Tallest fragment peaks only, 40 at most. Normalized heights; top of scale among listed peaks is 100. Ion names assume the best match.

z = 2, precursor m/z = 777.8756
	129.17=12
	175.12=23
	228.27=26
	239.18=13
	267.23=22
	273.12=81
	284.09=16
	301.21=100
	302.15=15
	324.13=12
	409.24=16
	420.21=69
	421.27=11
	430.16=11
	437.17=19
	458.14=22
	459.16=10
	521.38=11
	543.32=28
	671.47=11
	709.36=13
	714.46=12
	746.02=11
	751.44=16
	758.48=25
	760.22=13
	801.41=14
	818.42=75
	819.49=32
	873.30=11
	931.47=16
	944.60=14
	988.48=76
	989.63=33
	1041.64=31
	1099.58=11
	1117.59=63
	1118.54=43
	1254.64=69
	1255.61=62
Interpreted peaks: y1 (175.12), y7 (818.42), y8 (931.47), y9 (988.48), y10 (1117.59), y11 (1254.64), b2 (301.21), y7-17 (801.41), y10-18 (1099.58), b2-17 (284.09), b3-18 (420.21), a2 (273.12), y12(2+) or a6 (709.36), b3-18+i (421.27), y7+i (819.49), y9+i (989.63), y10+i (1118.54), y11+i (1255.61)
What it could be:
- HYHEGLPTTWGTR (confidence 0.99)
PTMs: none
Theoretical neutral mass: 1553.7375 Da
Mass error: -0.6 ppm
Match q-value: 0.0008
Protein match: Multifunctional procollagen lysine hydroxylase and glycosyltransferase LH3 (PLOD3, O60568)

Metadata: Sample origin: Homo sapiens. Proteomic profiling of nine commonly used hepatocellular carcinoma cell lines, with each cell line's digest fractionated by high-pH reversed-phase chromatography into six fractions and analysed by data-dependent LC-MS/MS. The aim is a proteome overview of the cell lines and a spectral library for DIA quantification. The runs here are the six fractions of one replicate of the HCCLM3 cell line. Conditions of this sample: run type: fraction series; strain: HCCLM3; material: cultured cells; health: hepatocellular carcinoma; medium: DMEM with 10% fetal bovine serum; extract: whole-cell lysate tryptic peptides, high-pH reversed-phase fractionated; fraction: 4. Proteins were digested with trypsin. Which instrument and fragmentation? Q Exactive HF and HCD. Fragment masses are of low resolution, good to about 0.5 m/z.